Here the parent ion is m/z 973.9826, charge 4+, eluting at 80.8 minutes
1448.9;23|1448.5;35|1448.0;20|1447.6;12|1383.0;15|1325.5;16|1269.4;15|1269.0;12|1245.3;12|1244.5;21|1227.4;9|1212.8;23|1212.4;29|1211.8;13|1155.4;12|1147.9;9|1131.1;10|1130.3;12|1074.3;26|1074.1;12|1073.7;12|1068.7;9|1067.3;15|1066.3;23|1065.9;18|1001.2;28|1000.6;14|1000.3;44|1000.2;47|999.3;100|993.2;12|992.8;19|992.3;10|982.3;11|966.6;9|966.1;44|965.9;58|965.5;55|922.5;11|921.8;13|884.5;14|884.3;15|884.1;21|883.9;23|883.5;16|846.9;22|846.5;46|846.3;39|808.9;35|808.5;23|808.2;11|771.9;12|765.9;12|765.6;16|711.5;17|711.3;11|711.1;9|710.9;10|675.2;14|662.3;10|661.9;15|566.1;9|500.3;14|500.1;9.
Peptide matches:
* [TMTpro]-ADN[Deamidated]NFNK[TMTpro]EQQNAFYEILNMPNLNEEQR - doubtful
* [TMTpro]-ADNN[Deamidated]FNK[TMTpro]EQQNAFYEILNMPNLNEEQR - doubtful
* [TMTpro]-ADNNFN[Deamidated]K[TMTpro]EQQNAFYEILNMPNLNEEQR - doubtful
* [TMTpro]-ADNNFNK[TMTpro]EQQN[Deamidated]AFYEILNMPNLNEEQR - doubtful
Precursor neutral mass: 3891.901 Da
Peak annotations for the leading candidate: 500.3 [y8++], 675.2 [y5+], 771.9 [b8++], 992.8 [b12++], 999.3 [y8+], 1000.2 [y8+ isotope], 1066.3 [b13++], 1147.9 [b14++], 1212.4 [b15++], 1244.5 [y10+], 1245.3 [y10+ isotope], 1269.0 [b16++], 1325.5 [b17++], 1448.0 [b19++ or y21-H2O++]

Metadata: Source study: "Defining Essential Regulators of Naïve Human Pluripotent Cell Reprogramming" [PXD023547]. The sample was sourced from Homo sapiens. Sample conditions: material: pluripotent stem cell chromatin; extract: anti-PCGF3+5 chromatin immunoprecipitation (RIME). Proteins were proteolysed with trypsin. How were the spectra acquired? On Orbitrap Fusion Lumos, using CID. Expect fragment mass errors of up to 0.5 m/z.